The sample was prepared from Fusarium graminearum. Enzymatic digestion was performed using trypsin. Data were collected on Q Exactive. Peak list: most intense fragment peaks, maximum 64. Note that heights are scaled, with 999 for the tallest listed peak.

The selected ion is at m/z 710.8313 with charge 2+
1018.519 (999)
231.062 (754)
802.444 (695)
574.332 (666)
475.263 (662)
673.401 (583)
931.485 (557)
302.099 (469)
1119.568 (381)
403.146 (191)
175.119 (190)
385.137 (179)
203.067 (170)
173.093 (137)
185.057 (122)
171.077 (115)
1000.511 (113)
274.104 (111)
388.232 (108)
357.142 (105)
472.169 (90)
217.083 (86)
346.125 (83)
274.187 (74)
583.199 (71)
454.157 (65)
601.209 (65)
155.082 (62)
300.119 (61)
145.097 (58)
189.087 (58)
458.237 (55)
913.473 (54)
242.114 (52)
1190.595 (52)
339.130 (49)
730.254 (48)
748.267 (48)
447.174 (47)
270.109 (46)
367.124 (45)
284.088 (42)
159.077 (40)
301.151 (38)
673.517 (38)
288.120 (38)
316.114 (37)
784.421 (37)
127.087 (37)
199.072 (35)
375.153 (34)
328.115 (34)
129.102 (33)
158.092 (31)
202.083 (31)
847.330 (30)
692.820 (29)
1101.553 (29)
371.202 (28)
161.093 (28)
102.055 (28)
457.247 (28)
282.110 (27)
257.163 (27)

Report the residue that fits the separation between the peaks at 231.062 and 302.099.
gap=71.037; residue=alanine (A); residue mass=71.037

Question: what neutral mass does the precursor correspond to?
Take the m/z, subtract 1.00728, multiply what remains by 2, and you get 1419.648 Da.

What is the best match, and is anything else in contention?
DDATSEEVVSNVR (confident, 99%)

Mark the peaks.
102.055 immonium E; 145.097 internal-AT-CO; 155.082 internal-AT-H2O; 158.092 y1-NH3; 161.093 internal-TS-CO; 171.077 internal-TS-H2O; 173.093 internal-AT; 175.119 y1; 189.087 internal-TS; 199.072 internal-SE-H2O; 202.083 internal-SN; 203.067 a2; 217.083 internal-SE; 231.062 b2; 257.163 y2-NH3; 270.109 internal-DAT-H2O; 274.104 a3; 274.187 y2; 284.088 b3-H2O; 288.120 internal-DAT; 301.151 internal-VSN; 302.099 b3; 328.115 internal-SEE-H2O; 346.125 internal-SEE; 371.202 y3-NH3; 375.153 a4; 385.137 b4-H2O; 388.232 y3; 403.146 b4; 447.174 internal-TSEE; 458.237 y4-NH3; 472.169 b5-H2O; 475.263 y4; 574.332 y5; 601.209 b6-H2O; 673.401 y6; 730.254 b7-H2O; 748.267 b7; 802.444 y7; 847.330 b8; 913.473 y8-H2O; 931.485 y8; 1000.511 y9-H2O; 1018.519 y9; 1101.553 y10-H2O; 1119.568 y10; 1190.595 y11

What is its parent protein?
CORD and CS domain-containing protein (FUG_LOCUS257655, A0A2H3GCF7, Gibberella zeae), residues 199 to 211.